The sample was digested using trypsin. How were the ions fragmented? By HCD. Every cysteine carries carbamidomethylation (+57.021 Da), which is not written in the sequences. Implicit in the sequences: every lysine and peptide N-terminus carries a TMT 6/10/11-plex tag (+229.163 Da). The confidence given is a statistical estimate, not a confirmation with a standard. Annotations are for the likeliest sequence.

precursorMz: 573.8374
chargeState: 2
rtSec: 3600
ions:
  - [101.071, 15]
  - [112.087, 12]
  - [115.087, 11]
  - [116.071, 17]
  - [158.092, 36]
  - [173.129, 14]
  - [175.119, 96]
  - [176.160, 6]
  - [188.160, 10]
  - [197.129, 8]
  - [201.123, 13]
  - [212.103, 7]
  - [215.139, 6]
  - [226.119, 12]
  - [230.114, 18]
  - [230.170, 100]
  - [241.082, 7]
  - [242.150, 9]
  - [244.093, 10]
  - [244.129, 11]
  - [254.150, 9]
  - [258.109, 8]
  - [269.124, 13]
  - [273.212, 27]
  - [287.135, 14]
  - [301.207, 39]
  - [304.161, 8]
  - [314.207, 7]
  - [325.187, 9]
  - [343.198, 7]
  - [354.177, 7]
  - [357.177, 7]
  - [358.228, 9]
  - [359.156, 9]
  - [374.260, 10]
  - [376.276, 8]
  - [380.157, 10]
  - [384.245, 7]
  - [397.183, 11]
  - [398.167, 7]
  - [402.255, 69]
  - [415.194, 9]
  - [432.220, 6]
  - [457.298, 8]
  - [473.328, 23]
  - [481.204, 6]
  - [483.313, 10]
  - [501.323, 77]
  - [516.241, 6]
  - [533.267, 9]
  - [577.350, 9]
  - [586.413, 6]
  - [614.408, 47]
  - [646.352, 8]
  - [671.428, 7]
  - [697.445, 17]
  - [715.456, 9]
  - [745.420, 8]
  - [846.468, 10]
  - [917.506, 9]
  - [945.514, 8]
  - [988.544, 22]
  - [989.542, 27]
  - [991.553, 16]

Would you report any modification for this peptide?
None to report.

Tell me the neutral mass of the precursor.
Mass (neutral) 1145.660 Da, computed as (m/z − 1.00728) × 2.

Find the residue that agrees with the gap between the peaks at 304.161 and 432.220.
A residue mass of 128.059, that of glutamine (Q), matches the observed gap of 128.059.

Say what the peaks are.
intact tag (230.170); y1 (175.119); b3 (501.323); b2 (402.255); b4 (614.408); b1 (301.207); y1-NH3 (158.092); a1 (273.212); a3 (473.328); internal-TQ (230.114); b5-H2O (697.445); imm Q (101.071); internal-TV-CO (173.129); y2-NH3 (287.135); internal-TV (201.123); imm R-NH3 (112.087); b3-H2O (483.313); a2 (374.260); y7 (846.468); internal-LTQ-H2O (325.187); y4 (533.267); b5 (715.456); y3-NH3 (415.194); internal-TQE (359.156); y2 (304.161); y5 (646.352); internal-QE (258.109); y6 (745.420); internal-LT-H2O (197.129); internal-TQ-H2O (212.103); b2-H2O (384.245); internal-TVL (314.207); internal-LTQ (343.198); a4 (586.413); y3 (432.220); y4-NH3 (516.241); internal-LT (215.139)

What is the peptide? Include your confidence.
ATVLTQER
Reliability: firm, 99%
Other possibilities: none in contention